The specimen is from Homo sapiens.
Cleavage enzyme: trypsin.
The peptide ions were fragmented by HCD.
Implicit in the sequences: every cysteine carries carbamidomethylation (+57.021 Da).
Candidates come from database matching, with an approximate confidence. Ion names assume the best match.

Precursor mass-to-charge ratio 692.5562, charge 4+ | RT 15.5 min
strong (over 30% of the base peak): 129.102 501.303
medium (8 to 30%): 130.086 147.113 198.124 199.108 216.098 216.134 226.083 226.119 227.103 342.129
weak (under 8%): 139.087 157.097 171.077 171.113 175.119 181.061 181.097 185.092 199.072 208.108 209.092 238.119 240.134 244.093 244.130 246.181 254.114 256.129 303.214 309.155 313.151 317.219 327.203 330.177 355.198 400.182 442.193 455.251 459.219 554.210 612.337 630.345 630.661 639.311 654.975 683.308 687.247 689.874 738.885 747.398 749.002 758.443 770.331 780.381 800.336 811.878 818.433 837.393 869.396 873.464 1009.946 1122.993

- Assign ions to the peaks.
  {"147.11": "y1 +K", "246.18": "y2 +V", "317.22": "y3 +A", "501.30": "y5 +PS", "630.35": "y6 +E", "758.44": "y7 +K", "873.46": "y8 +D", "683.31": "y12^2+", "811.88": "y14^2+ +KE", "869.40": "y15^2+ +D", "770.33": "y20^3+", "216.13": "b2 +SK", "330.18": "b3 +N", "459.22": "b4 +E", "800.34": "b7 +PED", "129.10": "y1-18", "130.09": "y1-17", "612.34": "y6-18", "837.39": "y15-64^2+", "198.12": "b2-18", "199.11": "b2-17", "313.15": "b3-17", "442.19": "b4-17", "238.12": "int PSA-18", "256.13": "int PSA", "342.13": "int PED", "355.20": "int KEP", "687.25": "int PEDTED"}

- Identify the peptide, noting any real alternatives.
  {"SKNEPEDTEDKEGCQM(+15.99)DKEPSAVK": "99%"}

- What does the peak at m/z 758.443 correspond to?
  The ion observed at m/z 758.443 is y7. It represents the last 7 residues (KEPSAVK), charge 1+.

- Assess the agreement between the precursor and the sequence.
  The m/z calculates to 692.5563, so the error is -0.1 ppm.

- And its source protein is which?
  MYND-type zinc finger-containing chromatin reader ZMYND8 (ZMYND8, Q9ULU4), residues 610 to 633.